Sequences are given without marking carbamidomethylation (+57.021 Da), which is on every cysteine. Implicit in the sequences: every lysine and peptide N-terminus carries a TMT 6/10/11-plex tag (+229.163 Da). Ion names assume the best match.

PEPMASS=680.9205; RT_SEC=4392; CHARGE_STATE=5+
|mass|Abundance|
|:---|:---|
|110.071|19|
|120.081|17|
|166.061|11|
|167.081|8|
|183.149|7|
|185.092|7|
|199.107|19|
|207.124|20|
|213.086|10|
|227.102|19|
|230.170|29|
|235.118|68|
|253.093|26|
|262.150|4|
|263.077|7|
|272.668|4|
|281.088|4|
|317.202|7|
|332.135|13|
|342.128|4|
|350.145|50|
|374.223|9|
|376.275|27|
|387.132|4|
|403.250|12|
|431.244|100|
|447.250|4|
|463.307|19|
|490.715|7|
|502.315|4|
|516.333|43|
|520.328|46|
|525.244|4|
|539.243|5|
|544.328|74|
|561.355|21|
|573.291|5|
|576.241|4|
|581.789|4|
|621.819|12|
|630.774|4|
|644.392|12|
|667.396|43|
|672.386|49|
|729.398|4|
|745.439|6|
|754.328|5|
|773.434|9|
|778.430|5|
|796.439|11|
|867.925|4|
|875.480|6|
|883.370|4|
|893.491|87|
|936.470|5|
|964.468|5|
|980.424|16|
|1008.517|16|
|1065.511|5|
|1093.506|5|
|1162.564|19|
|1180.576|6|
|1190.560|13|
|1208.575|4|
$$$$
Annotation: 110.07 -> imm H | 120.08 -> imm F | 185.09 -> internal-DP-CO | 199.11 -> internal-TP | 207.12 -> internal-PH-CO | 213.09 -> internal-DP | 227.10 -> internal-PE | 230.17 -> cleaved tag | 235.12 -> internal-PH | 253.09 -> internal-HD | 263.08 -> internal-LS[Phospho]-H2O | 281.09 -> internal-LS[Phospho] | 317.20 -> b(1)+ | 342.13 -> internal-DPE | 350.15 -> internal-PHD | 374.22 -> b(2)+ | 376.28 -> y(1)+ | 387.13 -> internal-PEC | 403.25 -> a(3)+ | 431.24 -> b(3)+ | 447.25 -> y(6)++ | 463.31 -> y(2)+ | 502.32 -> y(3)-H2O+ | 516.33 -> a(4)+ | 520.33 -> y(3)+ | 544.33 -> b(4)+ | 573.29 -> y(8)++ | 576.24 -> internal-PHDPE | 621.82 -> y(9)++ | 644.39 -> a(5)+ | 667.40 -> y(4)+ | 672.39 -> b(5)+ | 745.44 -> a(6)+ | 773.43 -> b(6)+ | 778.43 -> y(5)-H2O+ | 796.44 -> y(5)+ | 875.48 -> y(6)-H2O+ | 893.49 -> y(6)+ | 1008.52 -> y(7)+
Peptide candidates: {"SGGLQTPECLS[Phospho]REGS[Phospho]PIPHDPEFGSK": 0.65, "SGGLQT[Phospho]PECLSREGS[Phospho]PIPHDPEFGSK": 0.25, "SGGLQT[Phospho]PECLS[Phospho]REGSPIPHDPEFGSK": 0.05}
The doubt is over which residue is modified.
Protein match: Forkhead box protein K1 (FOXK1, P85037); Measured neutral mass: 3399.566 Da

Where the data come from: The sample was obtained from Homo sapiens. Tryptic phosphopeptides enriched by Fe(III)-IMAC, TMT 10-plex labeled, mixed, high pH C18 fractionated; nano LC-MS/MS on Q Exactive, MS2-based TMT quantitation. Sample conditions: material: biliary tract cancer cells; strain: KKU-100; time: 15 min; extract: Fe(III)-IMAC phosphopeptide enrichment. Proteolytic enzyme: trypsin. Spectrometer: Q Exactive.